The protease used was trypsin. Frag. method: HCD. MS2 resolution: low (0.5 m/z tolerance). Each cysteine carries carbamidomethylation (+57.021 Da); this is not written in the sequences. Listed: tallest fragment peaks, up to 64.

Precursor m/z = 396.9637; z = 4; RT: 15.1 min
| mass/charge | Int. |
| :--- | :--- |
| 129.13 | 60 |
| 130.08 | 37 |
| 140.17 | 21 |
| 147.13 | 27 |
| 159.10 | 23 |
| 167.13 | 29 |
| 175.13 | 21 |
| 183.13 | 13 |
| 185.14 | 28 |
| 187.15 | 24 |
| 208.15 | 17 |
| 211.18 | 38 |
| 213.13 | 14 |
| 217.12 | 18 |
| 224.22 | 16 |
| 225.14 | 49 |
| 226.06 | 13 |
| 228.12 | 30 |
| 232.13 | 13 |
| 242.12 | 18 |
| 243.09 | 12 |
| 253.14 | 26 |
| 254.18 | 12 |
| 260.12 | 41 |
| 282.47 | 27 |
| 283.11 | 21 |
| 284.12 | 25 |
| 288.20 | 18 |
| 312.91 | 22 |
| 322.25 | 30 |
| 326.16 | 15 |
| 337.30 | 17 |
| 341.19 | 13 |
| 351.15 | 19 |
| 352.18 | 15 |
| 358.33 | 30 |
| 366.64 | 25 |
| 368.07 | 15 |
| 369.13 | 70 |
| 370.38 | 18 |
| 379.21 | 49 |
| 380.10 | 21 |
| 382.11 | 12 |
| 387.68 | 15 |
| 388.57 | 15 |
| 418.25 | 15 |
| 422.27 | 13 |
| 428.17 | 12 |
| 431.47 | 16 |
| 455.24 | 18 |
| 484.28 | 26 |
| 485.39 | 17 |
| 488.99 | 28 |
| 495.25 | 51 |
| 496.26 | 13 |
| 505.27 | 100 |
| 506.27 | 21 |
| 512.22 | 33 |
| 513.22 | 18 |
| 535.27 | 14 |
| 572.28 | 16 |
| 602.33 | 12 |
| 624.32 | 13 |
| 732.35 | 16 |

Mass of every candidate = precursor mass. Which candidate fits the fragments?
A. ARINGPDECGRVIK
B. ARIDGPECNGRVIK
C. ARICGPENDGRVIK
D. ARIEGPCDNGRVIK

Option A.

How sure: high
Peak assignments: 505.27 y13+++, 129.13 y1-H2O+, 495.25 b5-NH3+, 260.12 y2+, 512.22 b5+, 228.12 b2+, 488.99 y8++, 147.13 y1+, 455.24 b4+, 431.47 y7++, 572.28 y5+, 732.35 y6+, 341.19 b3+, 496.26 b5-NH3+ isotope